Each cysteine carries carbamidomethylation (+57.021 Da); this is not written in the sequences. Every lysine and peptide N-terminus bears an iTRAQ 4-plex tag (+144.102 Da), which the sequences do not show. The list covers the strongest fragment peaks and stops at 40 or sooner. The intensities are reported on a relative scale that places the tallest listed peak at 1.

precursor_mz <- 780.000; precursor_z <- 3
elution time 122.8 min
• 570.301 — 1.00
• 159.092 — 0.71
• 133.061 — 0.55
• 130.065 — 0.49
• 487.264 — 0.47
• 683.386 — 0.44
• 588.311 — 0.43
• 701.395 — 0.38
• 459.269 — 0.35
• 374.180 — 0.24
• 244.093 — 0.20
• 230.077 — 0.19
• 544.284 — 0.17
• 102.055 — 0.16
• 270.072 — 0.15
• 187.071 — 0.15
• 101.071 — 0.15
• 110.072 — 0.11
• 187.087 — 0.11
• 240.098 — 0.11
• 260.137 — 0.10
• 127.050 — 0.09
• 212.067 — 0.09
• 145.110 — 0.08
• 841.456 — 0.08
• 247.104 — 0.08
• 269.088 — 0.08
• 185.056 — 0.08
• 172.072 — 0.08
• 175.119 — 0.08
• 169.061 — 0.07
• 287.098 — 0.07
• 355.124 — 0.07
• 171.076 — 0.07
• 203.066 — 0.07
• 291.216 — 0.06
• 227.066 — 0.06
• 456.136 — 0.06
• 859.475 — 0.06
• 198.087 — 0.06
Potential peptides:
1. DNLTLWTSDQQDDDGGEGNN | 0.90
PTMs: only the fixed ones; Theoretical neutral mass: 2336.9751 Da; Cleavages seen: 7 of 19; Protein match: 14-3-3 protein gamma (Ywhag, P61982); Neutral mass: 2336.978 Da; Order not fixed by the main ion series: W6-G18
Identified fragments: {"Imm-Q": 101.071, "Imm-E": 102.055, "y1": 133.061, "cleaved tag": 145.110, "Imm-W": 159.092, "int(GE-H2O)": 169.061, "int(GN)": 172.072, "int(SD-H2O)": 185.056, "int(GE)": 187.071, "int(SD)": 203.066, "y2-NH3": 230.077, "int(DQ)": 244.093, "y2": 247.104, "b1": 260.137, "y3-NH3": 287.098, "b2": 374.180, "a3": 459.269, "b3": 487.264, "b4-H2O": 570.301, "b4": 588.311, "b5-H2O": 683.386, "b5": 701.395}

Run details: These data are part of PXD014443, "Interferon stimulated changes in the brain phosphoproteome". Organism(s): Mus musculus. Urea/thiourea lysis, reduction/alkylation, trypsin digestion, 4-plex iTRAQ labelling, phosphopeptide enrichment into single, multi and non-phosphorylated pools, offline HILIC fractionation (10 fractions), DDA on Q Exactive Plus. The sample: material: primary astrocytes; extract: singly phosphorylated peptides; fraction: 2. Enzyme: trypsin.